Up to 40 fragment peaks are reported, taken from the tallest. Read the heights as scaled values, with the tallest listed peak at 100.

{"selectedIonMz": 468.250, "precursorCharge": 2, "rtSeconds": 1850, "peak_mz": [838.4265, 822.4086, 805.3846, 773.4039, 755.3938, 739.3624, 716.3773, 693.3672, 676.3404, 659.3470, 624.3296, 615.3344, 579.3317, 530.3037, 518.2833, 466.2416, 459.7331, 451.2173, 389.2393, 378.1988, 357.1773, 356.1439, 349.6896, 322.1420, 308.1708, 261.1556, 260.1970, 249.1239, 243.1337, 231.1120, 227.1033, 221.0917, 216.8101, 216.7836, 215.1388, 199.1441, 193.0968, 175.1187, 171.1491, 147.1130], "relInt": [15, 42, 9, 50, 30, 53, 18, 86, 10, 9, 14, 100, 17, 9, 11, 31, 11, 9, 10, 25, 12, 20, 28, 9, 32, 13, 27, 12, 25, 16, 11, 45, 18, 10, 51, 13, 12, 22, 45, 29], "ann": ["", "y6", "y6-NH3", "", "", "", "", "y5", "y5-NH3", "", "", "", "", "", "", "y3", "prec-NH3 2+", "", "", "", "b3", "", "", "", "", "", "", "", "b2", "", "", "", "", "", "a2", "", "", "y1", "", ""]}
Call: IENIYQR - 99%
Modified residues: none
Molecular formula: C41H66N12O13
Theoretical neutral mass: 934.4872 Da
Bond coverage: 5 of 6
Protein's organism: Bos taurus
Neutral mass: 934.485 Da
Residues whose order the peaks leave open: Y5-Q6

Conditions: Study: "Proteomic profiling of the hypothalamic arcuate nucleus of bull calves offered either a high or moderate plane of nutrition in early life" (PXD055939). The sample derives from Bos taurus. Conditions of this sample: material: hypothalamic arcuate nucleus. The digest was prepared with trypsin. The fragmentation method was HCD, and the measurements were made on Q Exactive HF.